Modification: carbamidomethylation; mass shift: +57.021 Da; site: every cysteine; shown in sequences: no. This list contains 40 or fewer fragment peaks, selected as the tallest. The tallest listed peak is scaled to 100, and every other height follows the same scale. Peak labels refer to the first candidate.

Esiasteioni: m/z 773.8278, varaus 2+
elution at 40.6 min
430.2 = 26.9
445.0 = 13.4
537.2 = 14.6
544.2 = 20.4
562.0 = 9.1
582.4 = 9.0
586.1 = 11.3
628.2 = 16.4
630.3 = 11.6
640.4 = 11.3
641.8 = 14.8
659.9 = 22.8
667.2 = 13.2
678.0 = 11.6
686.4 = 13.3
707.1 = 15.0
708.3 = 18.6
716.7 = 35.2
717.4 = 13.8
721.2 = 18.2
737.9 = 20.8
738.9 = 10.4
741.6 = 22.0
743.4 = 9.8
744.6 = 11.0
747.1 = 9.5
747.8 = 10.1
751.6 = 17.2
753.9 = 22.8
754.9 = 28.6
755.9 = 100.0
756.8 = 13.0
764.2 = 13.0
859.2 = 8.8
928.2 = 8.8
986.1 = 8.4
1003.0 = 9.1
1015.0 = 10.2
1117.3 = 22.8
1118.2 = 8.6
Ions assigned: y4 (430.2), y5 +N (544.2), y11^2 (630.3), b10 (1117.3), y6-NH3 (640.4), b10 13C (1118.2)
Best candidate: SAEDEENDINPEGK
Probability: 90%
Modifications: none
Monoisotopic mass: 1545.6431 Da
Precursor error: -1.3 ppm
Intensity explained: 15%
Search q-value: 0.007
Neutral mass: 1545.641 Da

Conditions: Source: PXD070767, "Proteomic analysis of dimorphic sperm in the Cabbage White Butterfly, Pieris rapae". The sample comes from Pieris rapae rapae. The study characterizes the sperm proteome of the Cabbage White butterfly, comparing fertilizing eupyrene sperm with anucleate apyrene sperm. Sperm morphs were separated by panning from wild-caught adult males, pooled three males per biological replicate (six per morph), and analyzed label-free with technical replicates. Sample conditions: health: wild-caught adult male. The protein sample was treated with trypsin for digestion. Measured on Orbitrap Fusion Lumos (CID). Fragment masses are of low resolution, good to about 0.5 m/z.